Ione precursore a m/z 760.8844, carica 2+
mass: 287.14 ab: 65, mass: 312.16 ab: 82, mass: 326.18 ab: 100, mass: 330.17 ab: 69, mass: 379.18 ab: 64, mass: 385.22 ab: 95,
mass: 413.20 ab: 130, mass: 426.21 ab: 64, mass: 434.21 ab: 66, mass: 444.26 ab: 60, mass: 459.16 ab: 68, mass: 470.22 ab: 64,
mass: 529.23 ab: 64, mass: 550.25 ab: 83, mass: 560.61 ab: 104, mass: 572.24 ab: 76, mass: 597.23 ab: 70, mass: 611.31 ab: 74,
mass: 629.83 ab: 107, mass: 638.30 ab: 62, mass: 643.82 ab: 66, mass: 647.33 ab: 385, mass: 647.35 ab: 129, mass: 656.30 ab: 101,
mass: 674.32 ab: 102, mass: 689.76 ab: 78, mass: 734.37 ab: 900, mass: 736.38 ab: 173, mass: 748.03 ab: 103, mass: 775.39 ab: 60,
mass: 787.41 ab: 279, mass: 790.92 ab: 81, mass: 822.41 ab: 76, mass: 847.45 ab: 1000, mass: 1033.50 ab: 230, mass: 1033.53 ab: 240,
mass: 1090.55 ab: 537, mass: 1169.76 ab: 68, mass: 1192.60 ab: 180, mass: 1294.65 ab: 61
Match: DLTTGWLSGESNLK - high, 90%
Precursor mass error: +1.6 ppm
Share of listed intensity explained: 61%
Bond coverage: 6 of 13
Neutral mass: 1519.754 Da
What each peak is:
ion	m/z
b(3)-H2O	312.16
b(3)	330.17
b(4)-H2O	413.20
b(5)-H2O	470.22
y(6)	647.33
b(6)-H2O	656.30
b(6)	674.32
y(7)	734.37
b(7)	787.41
y(8)	847.45
y(9)	1033.53
y(10)	1090.55

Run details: Proteins were cut into peptides with trypsin.